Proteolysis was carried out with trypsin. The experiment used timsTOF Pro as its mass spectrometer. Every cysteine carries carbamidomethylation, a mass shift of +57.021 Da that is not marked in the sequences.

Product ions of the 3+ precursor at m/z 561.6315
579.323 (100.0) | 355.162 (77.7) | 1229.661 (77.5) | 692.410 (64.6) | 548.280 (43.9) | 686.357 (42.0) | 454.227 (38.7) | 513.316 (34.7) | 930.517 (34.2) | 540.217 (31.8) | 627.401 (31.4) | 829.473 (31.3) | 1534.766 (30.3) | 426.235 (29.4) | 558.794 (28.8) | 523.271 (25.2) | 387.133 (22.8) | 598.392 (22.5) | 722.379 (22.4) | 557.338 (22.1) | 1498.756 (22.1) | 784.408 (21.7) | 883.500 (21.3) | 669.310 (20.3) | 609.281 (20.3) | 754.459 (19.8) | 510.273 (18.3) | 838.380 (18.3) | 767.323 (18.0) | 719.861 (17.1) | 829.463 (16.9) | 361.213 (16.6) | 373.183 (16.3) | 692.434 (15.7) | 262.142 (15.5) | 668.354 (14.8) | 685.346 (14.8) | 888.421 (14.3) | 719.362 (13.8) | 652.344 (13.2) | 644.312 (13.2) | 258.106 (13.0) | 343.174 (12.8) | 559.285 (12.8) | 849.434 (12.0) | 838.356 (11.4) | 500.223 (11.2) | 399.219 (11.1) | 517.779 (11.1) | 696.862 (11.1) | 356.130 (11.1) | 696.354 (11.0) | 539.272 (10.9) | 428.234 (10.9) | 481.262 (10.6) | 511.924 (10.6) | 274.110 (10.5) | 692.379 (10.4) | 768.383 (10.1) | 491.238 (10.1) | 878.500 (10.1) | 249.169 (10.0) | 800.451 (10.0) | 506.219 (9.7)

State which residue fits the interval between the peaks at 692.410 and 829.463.
For a gap of 137.053, the match is histidine (H), with residue mass 137.059.

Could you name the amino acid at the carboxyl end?
R (arginine).

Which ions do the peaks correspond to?
258.106 [b2]; 355.162 [b3]; 426.235 [a4]; 454.227 [b4]; 523.271 [y8++]; 558.794 [y9++]; 579.323 [y4]; 692.410 [y5]; 829.463 [y6]; 930.517 [y7]; 1229.661 [y10]

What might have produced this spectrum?
QEPVLADTHLYQLR, 95%

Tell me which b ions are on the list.
b2, b3 and b4.

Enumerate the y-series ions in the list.
y4, y5, y6, y7, y8, y9 and y10.

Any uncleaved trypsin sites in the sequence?
No, none.

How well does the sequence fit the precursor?
That is an error of -3.6 ppm, since the calculated m/z is 561.6335.